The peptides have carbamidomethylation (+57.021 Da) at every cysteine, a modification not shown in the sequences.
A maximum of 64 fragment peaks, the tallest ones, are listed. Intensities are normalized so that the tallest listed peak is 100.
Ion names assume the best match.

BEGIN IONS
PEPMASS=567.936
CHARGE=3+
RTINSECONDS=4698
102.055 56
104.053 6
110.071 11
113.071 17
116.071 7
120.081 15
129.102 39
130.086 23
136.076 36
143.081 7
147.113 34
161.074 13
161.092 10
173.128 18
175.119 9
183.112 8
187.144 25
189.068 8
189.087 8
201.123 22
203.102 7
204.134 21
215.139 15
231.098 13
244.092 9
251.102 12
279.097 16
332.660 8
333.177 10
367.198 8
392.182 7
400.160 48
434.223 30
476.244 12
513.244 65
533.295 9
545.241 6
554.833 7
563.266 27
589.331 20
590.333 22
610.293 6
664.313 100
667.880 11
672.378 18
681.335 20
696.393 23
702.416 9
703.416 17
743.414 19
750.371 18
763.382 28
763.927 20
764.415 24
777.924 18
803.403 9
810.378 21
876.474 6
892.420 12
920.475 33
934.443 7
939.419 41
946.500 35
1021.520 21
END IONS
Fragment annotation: 102.055 immonium E; 110.071 immonium H; 120.081 immonium F; 129.102 y1-H2O; 130.086 y1-NH3; 147.113 y1; 173.128 internal VT-CO; 183.112 internal VT-H2O; 201.123 internal VT; 203.102 internal TE-CO; 204.134 y2; 231.098 internal TE; 332.660 y6(2+); 333.177 y3; 400.160 b3; 434.223 y4; 513.244 b4; 563.266 y5; 610.293 b5; 664.313 y6; 681.335 b6; 763.382 y7; 810.378 b7; 892.420 y8; 939.419 b8
ID: DFHIPAEEVTETEGK
Estimated probability: 0.99
Modified residues: none | Formula: C74H112N18O28 | Matched intensity: 54% | Backbone bonds with an ion: 12 of 14 | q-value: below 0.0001 | Residues the ladder does not order: D1-H3
Further peaks fit a co-eluting peptide: GMDQLLETAR [z=2] - 175.119 y1; 189.068 b2; 476.244 y4; 545.241 b5; 589.331 y5; 702.416 y6

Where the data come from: Protease for the digest: trypsin. Fragmentation was carried out by HCD, with Orbitrap Exploris 480 as the instrument.